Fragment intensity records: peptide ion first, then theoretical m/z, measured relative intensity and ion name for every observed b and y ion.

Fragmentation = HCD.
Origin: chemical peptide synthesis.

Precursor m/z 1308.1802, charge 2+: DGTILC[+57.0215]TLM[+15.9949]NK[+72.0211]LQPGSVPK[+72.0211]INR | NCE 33
- 175.119 (5) y1
- 274.103 (7) b3
- 289.162 (7) y2
- 387.187 (5) b4
- 402.246 (4) y3
- 500.271 (3) b5
- 602.362 (2) y4
- 699.415 (57) y5
- 798.483 (6) y6
- 885.515 (3) y7
- 942.537 (3) y8
- 1039.589 (100) y9
- 1167.648 (20) y10
- 1280.732 (15) y11
- 1480.848 (4) y12
- 1594.891 (7) y13
- 1741.927 (3) y14

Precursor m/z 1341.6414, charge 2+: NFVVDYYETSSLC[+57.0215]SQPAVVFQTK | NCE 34
- 147.113 (18) y1
- 248.160 (31) y2
- 262.119 (88) b2
- 361.187 (100) b3
- 523.287 (85) y4
- 622.356 (59) y5
- 721.424 (27) y6
- 889.514 (94) y8

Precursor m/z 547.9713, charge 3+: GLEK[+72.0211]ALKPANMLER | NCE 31
- 171.113 (60) b2
- 175.119 (57) y1
- 209.126 (1) y3++
- 274.647 (1) y4++
- 300.155 (68) b3
- 304.162 (4) y2
- 331.668 (1) y5++
- 415.713 (25) y7++
- 417.246 (12) y3
- 479.761 (27) y8++
- 490.792 (2) b9++
- 500.271 (6) b4
- 547.814 (52) b10++
- 571.309 (12) b5
- 571.821 (13) y10++
- 613.334 (1) b11++
- 662.329 (8) y5
- 671.879 (22) y11++
- 733.366 (11) y6
- 736.401 (27) y12++
- 812.488 (1) b7
- 830.419 (100) y7
- 958.514 (11) y8
- 980.578 (1) b9
- 1071.598 (2) y9
- 1094.620 (1) b10
- 1142.635 (7) y10

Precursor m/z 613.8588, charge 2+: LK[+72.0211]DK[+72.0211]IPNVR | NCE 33
- 175.119 (13) y1
- 274.187 (2) y2
- 314.207 (18) b2
- 388.230 (2) y3
- 429.234 (13) b3
- 485.283 (78) y4
- 557.317 (6) y8++
- 598.367 (20) y5
- 629.350 (10) b4
- 742.435 (1) b5
- 798.483 (26) y6
- 913.510 (100) y7
- 953.530 (1) b7
- 1113.626 (10) y8